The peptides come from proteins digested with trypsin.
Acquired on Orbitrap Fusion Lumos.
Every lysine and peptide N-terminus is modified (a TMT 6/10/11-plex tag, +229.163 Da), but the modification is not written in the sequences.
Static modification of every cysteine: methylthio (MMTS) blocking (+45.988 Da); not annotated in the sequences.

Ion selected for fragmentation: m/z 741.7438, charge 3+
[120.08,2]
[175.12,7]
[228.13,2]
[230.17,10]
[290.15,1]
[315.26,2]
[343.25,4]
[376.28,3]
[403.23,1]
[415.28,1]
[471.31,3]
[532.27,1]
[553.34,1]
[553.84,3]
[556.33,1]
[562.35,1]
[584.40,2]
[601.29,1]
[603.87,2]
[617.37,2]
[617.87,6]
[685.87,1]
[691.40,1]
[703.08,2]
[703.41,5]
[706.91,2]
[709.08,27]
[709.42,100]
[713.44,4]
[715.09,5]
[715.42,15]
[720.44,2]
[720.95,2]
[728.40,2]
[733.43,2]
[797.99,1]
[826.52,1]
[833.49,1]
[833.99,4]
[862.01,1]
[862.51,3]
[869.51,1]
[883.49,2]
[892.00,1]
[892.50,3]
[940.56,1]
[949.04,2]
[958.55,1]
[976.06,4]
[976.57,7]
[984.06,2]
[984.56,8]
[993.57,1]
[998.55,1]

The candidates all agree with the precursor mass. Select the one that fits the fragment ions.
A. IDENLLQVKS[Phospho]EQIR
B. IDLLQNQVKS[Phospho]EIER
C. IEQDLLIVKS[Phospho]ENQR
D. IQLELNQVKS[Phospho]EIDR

The answer is D. Matched b and y ions per candidate: 3 for A, 3 for B, 2 for C and 10 for D.

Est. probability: 0.99
Marked peaks:
175.12  y1
230.17  cleaved tag
290.15  y2
315.26  a1
343.25  b1
403.23  y3
471.31  b2
532.27  y4
584.40  b3
601.29  y5-H3PO4
706.91  y10-H3PO4(2+)
709.08  p-H3PO4(3+)
713.44  b4
826.52  b5
862.01  b11-H3PO4(2+)
862.51  b11-H3PO4(2+) 13C
892.00  y13-H3PO4(2+)
940.56  b6
958.55  y6-H3PO4
976.06  b13-H3PO4(2+)
976.57  b13-H3PO4(2+) 13C